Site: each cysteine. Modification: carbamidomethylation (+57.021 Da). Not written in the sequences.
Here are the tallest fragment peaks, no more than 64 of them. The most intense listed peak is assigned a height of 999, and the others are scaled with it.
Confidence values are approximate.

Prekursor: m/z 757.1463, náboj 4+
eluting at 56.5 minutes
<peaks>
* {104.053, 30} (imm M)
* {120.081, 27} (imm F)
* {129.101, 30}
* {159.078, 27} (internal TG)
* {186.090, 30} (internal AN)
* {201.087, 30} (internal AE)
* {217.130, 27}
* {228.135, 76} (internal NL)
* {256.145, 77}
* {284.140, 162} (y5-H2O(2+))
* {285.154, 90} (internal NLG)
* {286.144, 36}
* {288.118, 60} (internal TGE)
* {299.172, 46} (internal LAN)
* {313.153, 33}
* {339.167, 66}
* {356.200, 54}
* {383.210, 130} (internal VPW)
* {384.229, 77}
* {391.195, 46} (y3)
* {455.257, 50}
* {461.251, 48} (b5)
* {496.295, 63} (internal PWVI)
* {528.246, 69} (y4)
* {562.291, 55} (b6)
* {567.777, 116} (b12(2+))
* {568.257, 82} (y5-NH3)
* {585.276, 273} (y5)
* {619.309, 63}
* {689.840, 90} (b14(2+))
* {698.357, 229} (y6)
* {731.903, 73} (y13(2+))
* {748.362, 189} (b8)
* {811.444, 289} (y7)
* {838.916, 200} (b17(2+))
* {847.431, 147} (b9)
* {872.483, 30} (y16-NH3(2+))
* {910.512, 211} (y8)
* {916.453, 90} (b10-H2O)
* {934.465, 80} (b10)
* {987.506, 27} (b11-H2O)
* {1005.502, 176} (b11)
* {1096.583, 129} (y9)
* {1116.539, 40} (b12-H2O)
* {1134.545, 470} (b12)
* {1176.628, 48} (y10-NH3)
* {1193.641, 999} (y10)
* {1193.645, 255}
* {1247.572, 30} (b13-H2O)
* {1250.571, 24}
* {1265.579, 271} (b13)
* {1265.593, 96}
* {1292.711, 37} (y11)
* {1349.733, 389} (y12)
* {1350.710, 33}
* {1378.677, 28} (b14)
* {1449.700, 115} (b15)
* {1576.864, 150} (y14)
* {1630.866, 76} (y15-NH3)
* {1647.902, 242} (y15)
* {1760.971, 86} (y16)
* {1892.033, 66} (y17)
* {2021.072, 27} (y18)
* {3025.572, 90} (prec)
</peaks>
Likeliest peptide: KGGAFTGEVSAEMLANLGVPWVILGHSER, probability 0.99
Mods: none; Precursor mass error: +2.3 ppm; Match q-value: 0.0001

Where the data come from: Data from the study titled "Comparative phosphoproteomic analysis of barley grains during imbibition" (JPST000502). Proteins were cut into peptides with trypsin. MS/MS acquired on TripleTOF 5600.